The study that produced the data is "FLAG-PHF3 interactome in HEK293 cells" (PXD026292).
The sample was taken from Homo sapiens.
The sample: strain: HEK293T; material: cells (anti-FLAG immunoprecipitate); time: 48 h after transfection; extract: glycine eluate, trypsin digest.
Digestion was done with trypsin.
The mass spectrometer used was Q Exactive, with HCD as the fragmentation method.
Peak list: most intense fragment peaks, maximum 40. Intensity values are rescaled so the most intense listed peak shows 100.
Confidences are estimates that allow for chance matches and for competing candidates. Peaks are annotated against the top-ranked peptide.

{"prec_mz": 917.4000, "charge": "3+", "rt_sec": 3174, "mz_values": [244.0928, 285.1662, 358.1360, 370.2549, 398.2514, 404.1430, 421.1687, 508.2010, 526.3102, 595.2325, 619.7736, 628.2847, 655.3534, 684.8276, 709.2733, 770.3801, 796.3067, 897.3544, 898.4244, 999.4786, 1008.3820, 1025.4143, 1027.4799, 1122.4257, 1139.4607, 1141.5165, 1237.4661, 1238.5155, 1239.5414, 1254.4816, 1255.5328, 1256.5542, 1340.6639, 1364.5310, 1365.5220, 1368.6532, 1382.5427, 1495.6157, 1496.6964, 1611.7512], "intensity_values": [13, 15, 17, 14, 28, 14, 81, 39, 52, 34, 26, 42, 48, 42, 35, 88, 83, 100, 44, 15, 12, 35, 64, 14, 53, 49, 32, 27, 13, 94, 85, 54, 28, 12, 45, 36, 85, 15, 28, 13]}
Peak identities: 421.1687 (y3 +PC(mmts)R), 508.2010 (y4 +S), 595.2325 (y5 +S), 709.2733 (y6 +N), 796.3067 (y7 +S), 897.3544 (y8 +T), 1025.4143 (y9 +Q), 1139.4607 (y10 +N), 1254.4816 (y11 +D), 1382.5427 (y12 +Q), 1495.6157 (y13 +L), 285.1662 (b2 +RQ), 398.2514 (b3 +L), 526.3102 (b4 +Q), 655.3534 (b5 +E), 770.3801 (b6 +D), 1027.4799 (b8 +QE), 1141.5165 (b9 +N), 628.2847 (b10++ +N), 1368.6532 (b11 +L), 684.8276 (b11++), 1496.6964 (b12 +Q), 1611.7512 (b13 +D), 404.1430 (y3-NH3), 1008.3820 (y9-NH3), 1122.4257 (y10-NH3), 1237.4661 (y11-NH3), 1364.5310 (y12-H2O), 1365.5220 (y12-NH3), 619.7736 (b10-NH3++), 370.2549 (a3), 999.4786 (a8), 244.0928 (int(DQ)), 358.1360 (int(ENN))
Best candidate: RQLQEDQENNLQDNQTSNSSPC(mmts)R
ID confidence: 99%
Modifications: methylthio (MMTS) blocking on C22 | Chemical formula: C105H172N38O45S2 | Mass error: +0.1 ppm | Explained intensity: 85% | Bonds covered: 18 of 22 | Organism: Homo sapiens | Observed mass: 2749.178 Da